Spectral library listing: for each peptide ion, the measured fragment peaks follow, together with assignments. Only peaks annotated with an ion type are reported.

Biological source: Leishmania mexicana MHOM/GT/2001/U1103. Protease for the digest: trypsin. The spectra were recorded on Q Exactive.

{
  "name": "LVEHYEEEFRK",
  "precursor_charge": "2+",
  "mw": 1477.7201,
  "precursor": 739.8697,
  "productMz": [110.072,120.081,129.103,130.087,136.076,147.113,185.165,213.160,249.099,267.109,273.135,301.128,430.175,450.284,479.263,569.269,579.328,624.786,633.792,683.321,708.369,837.413,1000.472,1137.532,1266.566],
  "rel_int": [99,17,36,3,13,13,71,33,34,43,7,11,3,24,12,45,8,13,17,7,27,55,100,29,23],
  "assignment": ["imm. H","imm. F","y1-18","y1-17","imm. Y","y1","a2","b2","int. EH-18","int. EH","int. HY-28","int. HY","int. EHY","y3","b4","y8^2+","y4","y9-18^2+","y9^2+","y10^2+","y5","y6","y7","y8","y9"]
}
ID confidence: almost certain, 99%

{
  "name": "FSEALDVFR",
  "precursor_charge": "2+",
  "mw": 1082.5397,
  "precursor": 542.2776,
  "productMz": [84.045,86.097,102.055,120.081,158.093,175.119,201.087,207.113,217.098,235.107,288.118,300.155,305.160,322.187,346.141,421.255,536.281,649.367,720.402,849.448,936.479],
  "rel_int": [5,39,11,100,2,16,1,18,7,4,3,2,4,4,5,14,8,9,16,12,11],
  "assignment": ["imm. E-18","imm. L/I","imm. E","imm. F","y1-17","y1","int. EA","a2","b2-18","b2","int. SEA","int. ALD","y2-17","y2","b3-18","y3","y4","y5","y6","y7","y8"]
}
ID confidence: almost certain, 99%

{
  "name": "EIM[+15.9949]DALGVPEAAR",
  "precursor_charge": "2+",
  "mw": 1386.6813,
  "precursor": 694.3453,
  "productMz": [102.055,175.119,197.128,215.139,233.130,243.134,261.124,263.069,298.138,317.192,334.107,372.158,487.186,526.260,543.288,558.220,642.355,699.376,812.461,883.502,998.522],
  "rel_int": [5,34,5,27,12,5,9,33,5,13,20,30,47,14,84,9,11,100,59,19,23],
  "assignment": ["a1","y1","int. VP","a2","int. IM[+15.9949]-28","b2","int. IM[+15.9949]","int. M[+15.9949]D","int. PEA","y3","int. M[+15.9949]DA","b3-18","b4-18","y5-17","y5","b5-18","y6","y7","y8","y9","y10"]
}
ID confidence: almost certain, 99%